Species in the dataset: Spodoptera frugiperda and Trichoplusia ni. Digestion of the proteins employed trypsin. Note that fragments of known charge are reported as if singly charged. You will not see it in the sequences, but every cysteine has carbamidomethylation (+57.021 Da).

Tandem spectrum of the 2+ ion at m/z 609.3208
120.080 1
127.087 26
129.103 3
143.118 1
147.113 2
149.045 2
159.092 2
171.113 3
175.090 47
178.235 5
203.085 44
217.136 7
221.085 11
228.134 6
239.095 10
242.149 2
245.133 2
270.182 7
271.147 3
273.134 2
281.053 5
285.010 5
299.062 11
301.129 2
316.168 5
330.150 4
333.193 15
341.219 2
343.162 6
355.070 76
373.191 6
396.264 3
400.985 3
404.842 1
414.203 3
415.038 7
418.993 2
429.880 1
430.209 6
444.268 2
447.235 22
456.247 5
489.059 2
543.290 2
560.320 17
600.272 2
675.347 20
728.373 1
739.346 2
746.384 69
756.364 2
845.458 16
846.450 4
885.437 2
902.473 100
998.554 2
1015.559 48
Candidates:
  AMLGVADINWK - very strong, 99%
Mods: none
Elemental formula: C55H88N14O15S
Theoretical neutral mass: 1216.6274 Da
Mass error: -0.3 ppm
Explained intensity: 69%
Cleavages seen: 9 of 10
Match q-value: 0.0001
Measured neutral mass: 1216.627 Da
Residues the ladder does not order: A1-M2
Fragment matches: 147.113 (y1), 333.193 (y2), 447.235 (y3), 560.320 (y4), 675.347 (y5), 746.384 (y6), 845.458 (y7), 902.473 (y8), 1015.559 (y9), 203.085 (b2), 316.168 (b3), 373.191 (b4), 129.103 (y1-18), 430.209 (y3-17), 728.373 (y6-18), 175.090 (a2), 143.118 (internal LG-28), 171.113 (internal LG), 217.136 (internal ML-28), 228.134 (internal IN), 245.133 (internal ML), 270.182 (internal LGV), 273.134 (internal NW-28), 301.129 (internal NW), 341.219 (internal LGVA), 343.162 (internal DIN), 159.092 (imm W)